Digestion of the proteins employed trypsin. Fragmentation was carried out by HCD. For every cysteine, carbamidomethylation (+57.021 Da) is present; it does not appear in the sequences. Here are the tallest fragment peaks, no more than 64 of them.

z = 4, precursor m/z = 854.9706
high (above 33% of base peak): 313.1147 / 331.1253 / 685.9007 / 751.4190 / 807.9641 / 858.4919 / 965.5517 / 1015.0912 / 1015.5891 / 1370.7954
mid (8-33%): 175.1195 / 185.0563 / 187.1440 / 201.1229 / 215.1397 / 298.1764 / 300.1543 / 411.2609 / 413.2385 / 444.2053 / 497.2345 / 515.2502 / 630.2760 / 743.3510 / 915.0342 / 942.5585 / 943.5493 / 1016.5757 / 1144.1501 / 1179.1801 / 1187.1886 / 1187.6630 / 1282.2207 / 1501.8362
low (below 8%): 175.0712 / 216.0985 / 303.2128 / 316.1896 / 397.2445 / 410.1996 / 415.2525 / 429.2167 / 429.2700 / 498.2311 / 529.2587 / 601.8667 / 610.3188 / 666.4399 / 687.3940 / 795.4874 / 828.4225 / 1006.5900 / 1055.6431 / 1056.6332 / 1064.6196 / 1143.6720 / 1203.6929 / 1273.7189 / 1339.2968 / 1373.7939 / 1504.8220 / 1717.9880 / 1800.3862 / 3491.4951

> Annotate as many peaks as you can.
[(175.12, "y1 +R"), (303.21, "y2 +K"), (666.44, "y5 +HII"), (795.49, "y6 +E"), (942.56, "y7 +F"), (1055.64, "y8 +I"), (601.87, "y9++ +F"), (1273.72, "y10 +A"), (1370.80, "y11 +P"), (685.90, "y11++"), (1501.84, "y12 +M"), (751.42, "y12++"), (807.96, "y13++ +I"), (858.49, "y14++ +T"), (915.03, "y15++ +I"), (965.55, "y16++ +T"), (1015.09, "y17++ +V"), (1064.62, "y18++ +V"), (1143.67, "y20++ +GT"), (1187.19, "y21++ +S"), (331.13, "b3 +DSQ"), (444.21, "b4 +I"), (515.25, "b5 +A"), (630.28, "b6 +D"), (743.35, "b7 +I"), (1006.59, "y17-NH3++"), (185.06, "b2-H2O"), (313.11, "b3-H2O"), (497.23, "b5-H2O"), (175.07, "a2"), (187.14, "int TI-CO"), (201.12, "int LS"), (215.14, "int TI"), (216.10, "int SQ"), (298.18, "int TIT-H2O"), (300.15, "int IAD"), (316.19, "int TIT"), (413.24, "int IADI"), (415.25, "int ILST"), (429.27, "int TITI"), (1015.59, "y17++ isotope")]

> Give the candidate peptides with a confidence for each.
#1 DSQIADILSTSGTVVTITIMPAFIFEHIIKR 0.99

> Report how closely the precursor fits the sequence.
The mass error is +3.2 ppm, as the calculated m/z is 854.9679.